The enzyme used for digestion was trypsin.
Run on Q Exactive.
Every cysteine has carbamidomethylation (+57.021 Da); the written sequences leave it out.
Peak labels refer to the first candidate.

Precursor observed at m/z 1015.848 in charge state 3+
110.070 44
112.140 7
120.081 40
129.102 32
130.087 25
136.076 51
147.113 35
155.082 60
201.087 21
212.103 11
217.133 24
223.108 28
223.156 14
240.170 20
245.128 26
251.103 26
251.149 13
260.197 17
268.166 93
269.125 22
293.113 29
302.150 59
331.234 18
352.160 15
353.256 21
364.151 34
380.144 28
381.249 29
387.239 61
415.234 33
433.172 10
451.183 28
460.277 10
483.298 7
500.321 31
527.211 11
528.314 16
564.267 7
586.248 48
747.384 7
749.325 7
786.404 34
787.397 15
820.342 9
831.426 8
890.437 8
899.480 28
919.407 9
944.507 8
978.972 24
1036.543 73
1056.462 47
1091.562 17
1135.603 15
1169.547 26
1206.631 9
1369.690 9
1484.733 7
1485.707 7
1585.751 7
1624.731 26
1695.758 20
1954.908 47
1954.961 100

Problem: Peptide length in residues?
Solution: Length: 28 residues.

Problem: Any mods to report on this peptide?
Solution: No, none to report.

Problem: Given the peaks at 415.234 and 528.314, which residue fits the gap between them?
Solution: Spacing 113.080 -> leucine or isoleucine (L/I), residue mass 113.084.

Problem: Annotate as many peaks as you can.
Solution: [(1954.961, "y18"), (268.166, "internal-PGL"), (1036.543, "y8"), (387.239, "a4"), (155.082, "internal-PG"), (302.150, "b3"), (136.076, "immonium Y"), (110.070, "immonium H"), (120.081, "immonium F"), (147.113, "y1"), (364.151, "internal-YEA"), (786.404, "y6"), (415.234, "b4"), (129.102, "y1-H2O"), (500.321, "a5"), (293.113, "internal-YE"), (381.249, "internal-PGLI"), (451.183, "internal-SYEA"), (380.144, "internal-SYE"), (899.480, "y7"), (223.108, "internal-SY-CO"), (251.103, "internal-SY"), (245.128, "b2"), (130.087, "y1-NH3"), (217.133, "a2"), (269.125, "internal-PGGG"), (201.087, "internal-EA"), (331.234, "y3"), (1091.562, "b10"), (260.197, "y2"), (528.314, "b5"), (1135.603, "y9"), (223.156, "internal-HI-CO"), (251.149, "internal-HI"), (212.103, "internal-PGG"), (527.211, "internal-YYEA"), (460.277, "y4"), (1206.631, "y10"), (1369.690, "y11"), (1484.733, "y12")]

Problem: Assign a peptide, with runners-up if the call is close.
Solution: FPGLISYEALPGGGTTDYAVHIYYEALK
Reliability: very strong, 99%